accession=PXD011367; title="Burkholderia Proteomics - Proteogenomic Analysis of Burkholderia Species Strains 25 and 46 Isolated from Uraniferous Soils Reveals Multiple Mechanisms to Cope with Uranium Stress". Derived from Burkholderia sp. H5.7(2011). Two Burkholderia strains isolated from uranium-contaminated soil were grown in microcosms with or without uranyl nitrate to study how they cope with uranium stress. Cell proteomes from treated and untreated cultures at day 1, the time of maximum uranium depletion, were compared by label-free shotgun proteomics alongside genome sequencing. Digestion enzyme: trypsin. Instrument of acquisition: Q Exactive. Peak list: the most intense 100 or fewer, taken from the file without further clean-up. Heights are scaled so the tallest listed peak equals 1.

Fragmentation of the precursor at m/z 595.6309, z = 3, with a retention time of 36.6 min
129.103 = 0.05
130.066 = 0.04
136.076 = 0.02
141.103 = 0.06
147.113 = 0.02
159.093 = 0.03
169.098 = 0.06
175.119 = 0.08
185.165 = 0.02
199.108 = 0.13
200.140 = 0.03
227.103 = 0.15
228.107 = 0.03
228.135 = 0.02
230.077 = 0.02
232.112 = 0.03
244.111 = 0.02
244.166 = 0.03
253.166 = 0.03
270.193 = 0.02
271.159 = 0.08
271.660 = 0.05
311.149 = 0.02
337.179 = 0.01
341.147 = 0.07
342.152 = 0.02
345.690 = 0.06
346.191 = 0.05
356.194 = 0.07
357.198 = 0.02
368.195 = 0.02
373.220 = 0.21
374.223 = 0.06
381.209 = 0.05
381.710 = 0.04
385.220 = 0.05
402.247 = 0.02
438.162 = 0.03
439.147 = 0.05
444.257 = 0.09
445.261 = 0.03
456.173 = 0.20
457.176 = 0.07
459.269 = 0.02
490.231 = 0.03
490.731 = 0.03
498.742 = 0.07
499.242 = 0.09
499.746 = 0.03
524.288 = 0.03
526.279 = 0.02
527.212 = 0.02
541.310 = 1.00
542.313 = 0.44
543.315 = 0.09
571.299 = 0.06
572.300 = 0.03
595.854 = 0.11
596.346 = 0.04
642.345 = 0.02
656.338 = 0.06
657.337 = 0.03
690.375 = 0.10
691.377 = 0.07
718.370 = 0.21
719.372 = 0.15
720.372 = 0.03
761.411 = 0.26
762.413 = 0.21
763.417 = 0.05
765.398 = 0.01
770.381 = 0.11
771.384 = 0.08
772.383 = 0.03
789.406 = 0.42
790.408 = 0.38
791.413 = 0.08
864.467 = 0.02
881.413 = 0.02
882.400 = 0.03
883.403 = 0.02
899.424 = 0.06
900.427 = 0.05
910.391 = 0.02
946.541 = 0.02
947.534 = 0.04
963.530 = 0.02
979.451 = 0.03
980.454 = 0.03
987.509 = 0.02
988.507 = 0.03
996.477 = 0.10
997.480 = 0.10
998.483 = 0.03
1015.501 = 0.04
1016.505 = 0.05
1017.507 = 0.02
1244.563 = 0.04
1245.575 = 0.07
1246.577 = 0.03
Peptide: LRDWFAPENDPAPTR
Posterior probability: 0.99
PTMs: none | Cleavages seen: 12 of 14 | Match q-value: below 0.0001
Matched peaks: 175.119 y1; 373.220 y3; 444.257 y4; 541.310 y5; 271.159 y5++; 656.338 y6; 770.381 y7; 899.424 y8; 996.477 y9; 498.742 y9++; 270.193 b2; 385.220 b3; 571.299 b4; 718.370 b5; 789.406 b6; 1015.501 b8; 1244.563 b10; 356.194 y3-NH3; 524.288 y5-NH3; 881.413 y8-H2O; 882.400 y8-NH3; 979.451 y9-NH3; 490.231 y9-NH3++; 253.166 b2-NH3; 368.195 b3-NH3; 690.375 a5; 761.411 a6; 987.509 a8; 141.103 internal AP-CO; 169.098 internal AP; 199.108 internal PT; 227.103 internal PE; 230.077 internal ND; 341.147 internal PEN; 456.173 internal PEND; 159.093 imm(W); 228.107 internal PE isotope; 271.660 y5++ isotope; 342.152 internal PEN isotope; 357.198 y3-NH3 isotope; 374.223 y3 isotope; 445.261 y4 isotope; 457.176 internal PEND isotope; 490.731 y9-NH3++ isotope; 499.242 y9++ isotope; 499.746 y9++ 2nd isotope; 542.313 y5 isotope; 543.315 y5 2nd isotope; 572.300 b4 isotope; 657.337 y6 isotope; 691.377 a5 isotope; 719.372 b5 isotope; 720.372 b5 2nd isotope; 762.413 a6 isotope; 763.417 a6 2nd isotope; 771.384 y7 isotope; 772.383 y7 2nd isotope; 790.408 b6 isotope; 791.413 b6 2nd isotope; 883.403 y8-NH3 isotope; 900.427 y8 isotope; 980.454 y9-NH3 isotope; 988.507 a8 isotope; 997.480 y9 isotope; 998.483 y9 2nd isotope